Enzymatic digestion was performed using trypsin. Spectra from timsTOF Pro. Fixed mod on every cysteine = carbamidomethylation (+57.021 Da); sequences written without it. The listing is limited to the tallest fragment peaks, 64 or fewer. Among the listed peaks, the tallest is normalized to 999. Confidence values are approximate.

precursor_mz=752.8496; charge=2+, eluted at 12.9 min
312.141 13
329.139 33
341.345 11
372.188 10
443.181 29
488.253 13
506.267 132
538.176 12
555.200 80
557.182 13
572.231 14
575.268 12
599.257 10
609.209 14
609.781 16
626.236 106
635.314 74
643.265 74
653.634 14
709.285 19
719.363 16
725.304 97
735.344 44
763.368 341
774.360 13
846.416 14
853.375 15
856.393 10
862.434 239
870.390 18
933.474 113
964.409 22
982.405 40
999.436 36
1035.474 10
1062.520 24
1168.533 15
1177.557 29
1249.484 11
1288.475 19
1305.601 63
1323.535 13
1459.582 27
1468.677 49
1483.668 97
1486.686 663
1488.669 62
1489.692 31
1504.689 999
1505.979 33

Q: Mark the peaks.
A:
b3+ 329.14
b4+ 443.18
y4+ 506.27
b5-NH3+ 555.20
b5+ 572.23
b6-NH3+ 626.24
y5+ 635.31
b6+ 643.27
b7-NH3+ 725.30
y6+ 763.37
b8-NH3+ 853.38
y7+ 862.43
b8+ 870.39
y8+ 933.47
b9-NH3+ 982.41
b9+ 999.44
y9+ 1062.52
y11+ 1305.60
prec+ 1504.69

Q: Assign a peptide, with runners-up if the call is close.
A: QAENEAVQEPAYR
How sure: almost certain, 99%

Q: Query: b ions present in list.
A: b3, b4, b5, b6, b8 and b9.

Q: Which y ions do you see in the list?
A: y4, y5, y6, y7, y8, y9 and y11.